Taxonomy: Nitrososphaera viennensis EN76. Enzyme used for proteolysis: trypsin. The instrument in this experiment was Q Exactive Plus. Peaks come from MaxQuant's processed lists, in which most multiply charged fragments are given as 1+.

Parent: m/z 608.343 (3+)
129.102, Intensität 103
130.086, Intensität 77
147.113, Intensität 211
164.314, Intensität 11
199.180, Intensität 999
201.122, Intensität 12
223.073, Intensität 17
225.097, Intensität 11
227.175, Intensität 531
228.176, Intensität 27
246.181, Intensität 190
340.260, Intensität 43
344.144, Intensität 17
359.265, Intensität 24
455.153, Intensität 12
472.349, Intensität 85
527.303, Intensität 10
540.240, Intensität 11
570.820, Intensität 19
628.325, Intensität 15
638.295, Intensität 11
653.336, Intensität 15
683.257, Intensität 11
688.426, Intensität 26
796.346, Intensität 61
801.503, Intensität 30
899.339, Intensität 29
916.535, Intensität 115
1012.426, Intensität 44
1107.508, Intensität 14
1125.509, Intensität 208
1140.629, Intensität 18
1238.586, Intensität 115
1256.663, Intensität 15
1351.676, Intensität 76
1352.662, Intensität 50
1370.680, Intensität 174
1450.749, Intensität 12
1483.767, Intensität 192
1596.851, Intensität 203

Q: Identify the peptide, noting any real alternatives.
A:
1. ILIIDDSHDITDLLVK, confident, 99%

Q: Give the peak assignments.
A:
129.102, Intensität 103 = y1-H2O
130.086, Intensität 77 = y1-NH3
147.113, Intensität 211 = y1
164.314, Intensität 11 = ?
199.180, Intensität 999 = a2
201.122, Intensität 12 = ?
223.073, Intensität 17 = ?
225.097, Intensität 11 = int SH
227.175, Intensität 531 = b2
228.176, Intensität 27 = ?
246.181, Intensität 190 = y2
340.260, Intensität 43 = b3
344.144, Intensität 17 = int IDD
359.265, Intensität 24 = y3
455.153, Intensität 12 = int DDSH
472.349, Intensität 85 = y4
527.303, Intensität 10 = y9²⁺
540.240, Intensität 11 = ?
570.820, Intensität 19 = y10²⁺
628.325, Intensität 15 = y11²⁺
638.295, Intensität 11 = ?
653.336, Intensität 15 = ?
683.257, Intensität 11 = ?
688.426, Intensität 26 = y6
796.346, Intensität 61 = ?
801.503, Intensität 30 = y7
899.339, Intensität 29 = ?
916.535, Intensität 115 = y8
1012.426, Intensität 44 = ?
1107.508, Intensität 14 = ?
1125.509, Intensität 208 = ?
1140.629, Intensität 18 = y10
1238.586, Intensität 115 = ?
1256.663, Intensität 15 = ?
1351.676, Intensität 76 = b12
1352.662, Intensität 50 = y12-H2O
1370.680, Intensität 174 = y12
1450.749, Intensität 12 = ?
1483.767, Intensität 192 = y13
1596.851, Intensität 203 = y14

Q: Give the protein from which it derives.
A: Putative signal transduction response regulator, receiver domain (NVIE_026340, A0A060HN81), residues 3 to 18.